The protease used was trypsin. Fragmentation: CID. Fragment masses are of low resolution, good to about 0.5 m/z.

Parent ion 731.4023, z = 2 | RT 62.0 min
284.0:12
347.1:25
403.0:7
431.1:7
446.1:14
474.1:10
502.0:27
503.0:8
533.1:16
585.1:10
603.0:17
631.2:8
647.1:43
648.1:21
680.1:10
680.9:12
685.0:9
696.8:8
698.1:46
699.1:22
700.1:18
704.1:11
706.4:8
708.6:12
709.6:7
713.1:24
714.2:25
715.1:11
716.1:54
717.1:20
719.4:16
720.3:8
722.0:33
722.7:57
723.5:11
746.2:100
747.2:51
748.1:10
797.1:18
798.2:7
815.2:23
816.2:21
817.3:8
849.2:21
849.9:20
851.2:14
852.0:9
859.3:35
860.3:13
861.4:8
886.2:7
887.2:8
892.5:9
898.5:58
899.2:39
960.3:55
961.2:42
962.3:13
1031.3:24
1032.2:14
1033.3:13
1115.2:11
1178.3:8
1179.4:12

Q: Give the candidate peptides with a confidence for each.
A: {"GPEFATIVNSVTVK": "99%"}

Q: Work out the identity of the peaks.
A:
* 284.0 = b3
* 347.1 = y3
* 403.0 = a4
* 431.1 = b4
* 446.1 = y4
* 474.1 = a5
* 502.0 = b5
* 503.0 = b5+i
* 533.1 = y5
* 585.1 = b6-H2O
* 603.0 = b6
* 647.1 = y6
* 648.1 = y6+i
* 698.1 = b7-H2O
* 699.1 = b7-H2O+i
* 716.1 = b7
* 717.1 = b7+i
* 722.0 = prec-H2O(2+)
* 746.2 = y7
* 747.2 = y7+i
* 797.1 = b8-H2O
* 815.2 = b8
* 859.3 = y8
* 860.3 = y8+i
* 960.3 = y9
* 961.2 = y9+i
* 1031.3 = y10
* 1032.2 = y10+i